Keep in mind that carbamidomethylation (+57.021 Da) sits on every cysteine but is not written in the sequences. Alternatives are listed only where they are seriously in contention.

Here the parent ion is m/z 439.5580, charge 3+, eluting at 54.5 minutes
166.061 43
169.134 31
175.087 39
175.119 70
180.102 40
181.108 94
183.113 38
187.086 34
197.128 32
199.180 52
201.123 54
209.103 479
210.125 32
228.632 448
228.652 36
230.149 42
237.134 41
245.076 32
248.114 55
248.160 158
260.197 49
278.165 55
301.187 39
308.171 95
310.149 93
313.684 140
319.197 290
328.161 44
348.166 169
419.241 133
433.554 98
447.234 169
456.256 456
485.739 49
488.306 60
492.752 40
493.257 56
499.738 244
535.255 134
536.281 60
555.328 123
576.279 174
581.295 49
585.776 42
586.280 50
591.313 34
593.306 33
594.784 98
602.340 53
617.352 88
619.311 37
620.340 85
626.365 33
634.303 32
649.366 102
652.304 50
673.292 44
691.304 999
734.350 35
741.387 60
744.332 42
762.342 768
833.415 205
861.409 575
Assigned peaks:
y2 248.160
y3 319.197
y4 456.256
y4++ 228.632
y5 555.328
y5++ 278.165
y6 626.365
y6++ 313.684
y7 741.387
b2 348.166
b3 447.234
b4 576.279
b5 691.304
b6 762.342
b7 861.409
b8++ 499.738
b9++ 535.255
b10++ 585.776
y2-H2O 230.149
y3-H2O 301.187
b5-H2O 673.292
b6-H2O 744.332
a3 419.241
a6 734.350
a7 833.415
parent-H2O+++ 433.554
internal HA-CO 181.108
internal HA 209.103
internal VH 237.134
internal ED 245.076
internal AVH 308.171
internal HAT 310.149
b10++ 13C 586.280
Hits:
  (fo)-YRVEDAVHATK	0.85
Modified residues: formylation on the N-terminus
Intensity explained: 81%
Cleavages seen: 9 of 10
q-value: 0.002
From protein: Chaperonin GroEL (groEL, O67943)
Position in protein: 394-404
Protein's organism: Aquifex aeolicus

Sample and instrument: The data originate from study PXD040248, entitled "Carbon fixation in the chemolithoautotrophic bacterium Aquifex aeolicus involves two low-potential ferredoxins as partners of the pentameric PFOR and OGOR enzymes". The material is from Aquifex aeolicus. The digesting enzyme was trypsin. Mass spectrometer Q Exactive, fragmentation HCD.